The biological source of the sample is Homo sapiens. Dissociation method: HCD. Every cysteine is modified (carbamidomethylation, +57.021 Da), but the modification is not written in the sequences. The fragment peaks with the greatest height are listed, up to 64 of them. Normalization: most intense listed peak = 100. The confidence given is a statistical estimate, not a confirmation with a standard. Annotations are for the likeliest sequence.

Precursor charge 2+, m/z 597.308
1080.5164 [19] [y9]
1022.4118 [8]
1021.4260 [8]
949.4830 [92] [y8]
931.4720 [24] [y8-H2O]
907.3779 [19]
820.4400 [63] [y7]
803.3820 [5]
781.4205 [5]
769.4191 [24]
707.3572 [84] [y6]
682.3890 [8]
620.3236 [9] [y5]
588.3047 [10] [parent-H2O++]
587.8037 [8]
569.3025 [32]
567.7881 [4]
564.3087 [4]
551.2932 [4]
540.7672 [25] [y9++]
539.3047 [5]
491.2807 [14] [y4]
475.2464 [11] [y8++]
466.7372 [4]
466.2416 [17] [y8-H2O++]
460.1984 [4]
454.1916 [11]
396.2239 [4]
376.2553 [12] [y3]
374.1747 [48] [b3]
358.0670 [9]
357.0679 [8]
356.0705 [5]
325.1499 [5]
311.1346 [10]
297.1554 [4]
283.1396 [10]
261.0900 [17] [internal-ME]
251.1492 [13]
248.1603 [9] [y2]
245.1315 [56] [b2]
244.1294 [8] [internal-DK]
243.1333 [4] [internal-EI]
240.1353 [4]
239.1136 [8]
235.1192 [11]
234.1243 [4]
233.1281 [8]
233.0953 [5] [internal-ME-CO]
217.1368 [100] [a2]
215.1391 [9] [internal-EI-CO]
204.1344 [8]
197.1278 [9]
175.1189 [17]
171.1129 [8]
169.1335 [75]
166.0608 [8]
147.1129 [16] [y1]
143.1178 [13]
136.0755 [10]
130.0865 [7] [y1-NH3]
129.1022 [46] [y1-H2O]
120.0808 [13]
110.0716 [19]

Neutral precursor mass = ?
The expression (m/z − 1.00728) × 2 evaluates to 1192.601 Da.

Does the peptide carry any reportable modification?
No, nothing to report.

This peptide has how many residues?
10 residues long.

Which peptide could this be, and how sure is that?
LMEISEDKTK
Confidence: 0.99

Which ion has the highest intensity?
m/z: 217.1368 | Ion: a2 | Description: the first 2 residues (LM), charge 1+, minus CO